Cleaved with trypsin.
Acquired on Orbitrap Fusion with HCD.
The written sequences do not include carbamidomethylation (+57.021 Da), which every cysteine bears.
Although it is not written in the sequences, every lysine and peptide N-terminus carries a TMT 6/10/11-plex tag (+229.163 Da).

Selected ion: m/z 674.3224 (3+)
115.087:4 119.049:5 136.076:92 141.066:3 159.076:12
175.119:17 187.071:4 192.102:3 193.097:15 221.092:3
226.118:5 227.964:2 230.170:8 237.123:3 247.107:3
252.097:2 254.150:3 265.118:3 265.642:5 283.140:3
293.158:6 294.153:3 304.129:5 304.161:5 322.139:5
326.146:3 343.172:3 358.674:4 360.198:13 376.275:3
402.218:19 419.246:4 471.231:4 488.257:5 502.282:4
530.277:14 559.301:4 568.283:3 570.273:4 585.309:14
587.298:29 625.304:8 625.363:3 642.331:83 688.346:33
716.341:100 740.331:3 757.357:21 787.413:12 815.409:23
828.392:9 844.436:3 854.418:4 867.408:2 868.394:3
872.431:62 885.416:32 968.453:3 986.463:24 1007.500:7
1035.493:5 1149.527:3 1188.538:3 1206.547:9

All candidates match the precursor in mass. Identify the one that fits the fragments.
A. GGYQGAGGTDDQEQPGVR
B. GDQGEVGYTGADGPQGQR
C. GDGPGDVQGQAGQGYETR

GDQGEVGYTGADGPQGQR, listed as B. The number of matched b and y ions is 1 for A, 19 for B and 4 for C.

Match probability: 99%
Fragment matches: 136.076 -> immonium Y | 141.066 -> int TG-H2O | 159.076 -> int TG | 175.119 -> y1 | 187.071 -> int GE | 193.097 -> int GY-CO | 221.092 -> int GY | 226.118 -> int PQ | 230.170 -> intact tag | 237.123 -> int YT-CO | 247.107 -> int YT-H2O | 265.118 -> int YT | 283.140 -> int GPQ | 293.158 -> y5(2+) | 304.129 -> int GYT-H2O | 322.139 -> int GYT | 343.172 -> y3-NH3 | 360.198 -> y3 | 402.218 -> b2 | 471.231 -> y4-NH3 | 488.257 -> y4 | 502.282 -> a3 | 530.277 -> b3 | 559.301 -> a4 | 568.283 -> y5-NH3 | 570.273 -> b4-NH3 | 585.309 -> y5 | 587.298 -> b4 | 625.304 -> y6-NH3 | 642.331 -> y6 | 688.346 -> a5 | 716.341 -> b5 | 740.331 -> y7-NH3 | 757.357 -> y7 | 787.413 -> a6 | 815.409 -> b6 | 828.392 -> y8 | 844.436 -> a7 | 854.418 -> b7-H2O | 867.408 -> y9-H2O | 868.394 -> y9-NH3 | 872.431 -> b7 | 885.416 -> y9 | 968.453 -> y10-H2O | 986.463 -> y10 | 1007.500 -> a8 | 1035.493 -> b8 | 1149.527 -> y11 | 1188.538 -> y12-H2O | 1206.547 -> y12